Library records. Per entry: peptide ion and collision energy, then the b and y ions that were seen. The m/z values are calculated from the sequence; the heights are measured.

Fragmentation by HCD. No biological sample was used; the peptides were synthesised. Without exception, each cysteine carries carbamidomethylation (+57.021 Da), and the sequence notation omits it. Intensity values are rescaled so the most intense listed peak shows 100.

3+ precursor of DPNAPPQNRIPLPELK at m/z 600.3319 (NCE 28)
<peaks>
* 147.11(2.9) "y1+"
* 213.09(6.2) "b2+"
* 260.20(6.3) "y2+"
* 327.13(14.5) "b3+"
* 348.72(0.9) "y6++"
* 389.24(0.2) "y3+"
* 398.17(21.4) "b4+"
* 483.31(0.2) "y8++"
* 486.29(4.3) "y4+"
* 495.22(0.6) "b5+"
* 495.74(0.6) "b9++"
* 540.33(1.1) "y9++"
* 552.28(0.9) "b10++"
* 604.36(1.0) "y10++"
* 652.89(13.6) "y11++"
* 657.35(0.8) "b12++"
* 696.43(6.2) "y6+"
* 701.41(100.0) "y12++"
* 736.93(17.3) "y13++"
* 770.40(0.9) "b14++"
* 793.95(13.7) "y14++"
* 809.51(0.4) "y7+"
* 826.94(0.3) "b15++"
* 1304.77(0.3) "y11+"
</peaks>

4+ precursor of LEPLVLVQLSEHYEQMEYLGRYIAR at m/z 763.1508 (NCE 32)
<peaks>
* 175.12(11.7) "y1+"
* 243.13(64.4) "b2+"
* 340.19(4.2) "b3+"
* 453.27(3.6) "b4+"
* 506.29(14.4) "y8++"
* 552.34(3.7) "b5+"
* 610.30(15.5) "y14+++"
* 653.31(3.7) "y15+++"
* 682.32(14.7) "y16+++"
* 700.36(13.1) "y11++"
* 720.02(20.7) "y17+++"
* 762.70(28.1) "y18+++"
* 764.88(20.2) "y12++"
* 795.73(82.0) "y19+++"
* 833.42(76.0) "y20+++"
* 846.41(40.0) "y13++"
* 866.44(100.0) "y21+++"
* 904.14(26.0) "y22+++"
* 914.94(36.7) "y14++"
* 936.49(31.8) "y23+++"
* 979.46(24.4) "y15++"
* 1022.98(83.0) "y16++"
* 1079.52(56.6) "y17++"
* 1143.55(59.6) "y18++"
* 1193.09(43.6) "y19++"
* 1249.63(33.9) "y20++"
* 1299.16(9.4) "y21++"
* 1355.70(4.4) "y22++"
</peaks>

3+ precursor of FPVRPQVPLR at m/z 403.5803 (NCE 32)
<peaks>
* 175.12(12.4) "y1+"
* 193.13(3.2) "y3++"
* 245.13(1.1) "b2+"
* 250.65(0.2) "b4++"
* 288.20(1.6) "y2+"
* 355.22(4.6) "y6++"
* 363.21(0.7) "b6++"
* 385.26(17.4) "y3+"
* 412.74(0.2) "b7++"
* 433.27(9.9) "y7++"
* 482.81(52.8) "y8++"
* 484.32(2.2) "y4+"
* 500.30(0.3) "b4+"
* 531.33(100.0) "y9++"
* 612.38(0.6) "y5+"
* 709.44(11.1) "y6+"
* 725.41(1.0) "b6+"
* 824.48(0.2) "b7+"
</peaks>

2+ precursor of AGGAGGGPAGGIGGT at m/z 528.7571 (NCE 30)
<peaks>
* 120.07(100.0) "y1+"
* 129.07(22.0) "b2+"
* 177.09(44.4) "y2+"
* 186.09(93.2) "b3+"
* 234.11(12.5) "y3+"
* 257.12(44.2) "b4+"
* 314.15(18.4) "b5+"
* 347.19(7.3) "y4+"
* 371.17(13.1) "b6+"
* 404.21(8.6) "y5+"
* 428.19(13.7) "b7+"
* 461.24(16.5) "y6+"
* 525.24(13.5) "b8+"
* 532.27(4.1) "y7+"
* 596.28(23.4) "b9+"
* 629.33(18.1) "y8+"
* 653.30(12.4) "b10+"
* 686.35(10.8) "y9+"
* 710.32(74.8) "b11+"
* 743.37(9.5) "y10+"
* 800.39(9.1) "y11+"
* 823.41(44.0) "b12+"
* 880.43(20.2) "b13+"
* 937.45(11.5) "b14+"
</peaks>

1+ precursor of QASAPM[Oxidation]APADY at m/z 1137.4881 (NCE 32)
<peaks>
* 200.10(5.3) "b2+"
* 287.14(4.8) "b3+"
* 297.11(7.8) "y2+"
* 358.17(7.8) "b4+"
* 368.15(2.2) "y3+"
* 455.22(3.1) "b5+"
* 465.20(99.3) "y4+"
* 536.24(51.0) "y5+"
* 602.26(7.9) "b6+"
* 673.30(12.8) "b7+"
* 683.27(3.5) "y6+"
* 780.32(100.0) "y7+"
* 851.36(9.2) "y8+"
* 938.39(3.5) "y9+"
</peaks>

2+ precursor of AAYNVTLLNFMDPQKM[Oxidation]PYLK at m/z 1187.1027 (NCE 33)
<peaks>
* 143.08(4.1) "b2+"
* 147.11(4.4) "y1+"
* 260.20(19.7) "y2+"
* 306.14(18.8) "b3+"
* 420.19(46.6) "b4+"
* 519.26(49.5) "b5+"
* 520.31(72.0) "y4+"
* 620.30(21.9) "b6+"
* 667.35(24.0) "y5+"
* 733.39(26.2) "b7+"
* 795.44(10.0) "y6+"
* 846.47(20.1) "b8+"
* 927.98(9.6) "y15++"
* 960.51(4.6) "b9+"
* 1020.55(100.0) "y8+"
* 1057.51(5.2) "b18++"
* 1107.58(17.2) "b10+"
* 1135.58(14.0) "y9+"
* 1266.62(11.0) "y10+"
* 1413.69(11.4) "y11+"
* 1527.73(20.1) "y12+"
* 1753.90(5.2) "y14+"
</peaks>

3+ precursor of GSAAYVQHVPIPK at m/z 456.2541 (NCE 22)
<peaks>
* 145.06(21.2) "b2+"
* 147.11(6.6) "y1+"
* 216.10(3.9) "b3+"
* 244.17(22.0) "y2+"
* 287.14(5.7) "b4+"
* 409.75(4.4) "y7++"
* 454.30(10.5) "y4+"
* 459.28(14.3) "y8++"
* 540.81(64.0) "y9++"
* 576.33(85.5) "y10++"
* 611.85(100.0) "y11++"
* 690.43(7.7) "y6+"
* 917.56(3.4) "y8+"
</peaks>